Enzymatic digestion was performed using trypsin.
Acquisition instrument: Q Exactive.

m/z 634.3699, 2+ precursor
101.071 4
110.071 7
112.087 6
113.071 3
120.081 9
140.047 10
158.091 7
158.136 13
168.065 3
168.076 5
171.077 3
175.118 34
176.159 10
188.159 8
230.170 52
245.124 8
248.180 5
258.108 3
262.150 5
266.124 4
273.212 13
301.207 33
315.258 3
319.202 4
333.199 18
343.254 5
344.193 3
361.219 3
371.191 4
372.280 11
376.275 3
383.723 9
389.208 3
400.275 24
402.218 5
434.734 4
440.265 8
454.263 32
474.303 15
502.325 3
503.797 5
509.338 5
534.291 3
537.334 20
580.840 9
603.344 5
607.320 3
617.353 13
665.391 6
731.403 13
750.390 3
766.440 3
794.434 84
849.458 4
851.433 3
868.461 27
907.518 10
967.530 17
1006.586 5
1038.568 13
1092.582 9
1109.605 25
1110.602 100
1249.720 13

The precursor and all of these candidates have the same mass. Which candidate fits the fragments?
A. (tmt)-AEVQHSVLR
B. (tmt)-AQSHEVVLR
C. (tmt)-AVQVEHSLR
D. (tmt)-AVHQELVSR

D; (tmt)-AVHQELVSR.

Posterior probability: 99%
What each peak is: immonium Q (101.071), immonium H (110.071), immonium R-NH3 (112.087), y1-NH3 (158.091), y1 (175.118), whole tag (230.170), y2-NH3 (245.124), QE internal (258.108), y2 (262.150), HQ internal (266.124), a1 (273.212), b1 (301.207), b4^2+ (333.199), y3-NH3 (344.193), y3 (361.219), QEL internal (371.191), a2 (372.280), b5-NH3^2+ (389.208), b2 (400.275), y7^2+ (434.734), b6^2+ (454.263), y4 (474.303), b7^2+ (503.797), a3 (509.338), b3 (537.334), y5 (603.344), b4 (665.391), y6 (731.403), a5 (766.440), b5 (794.434), y7-NH3 (851.433), y7 (868.461), b6 (907.518), y8 (967.530), b7 (1006.586)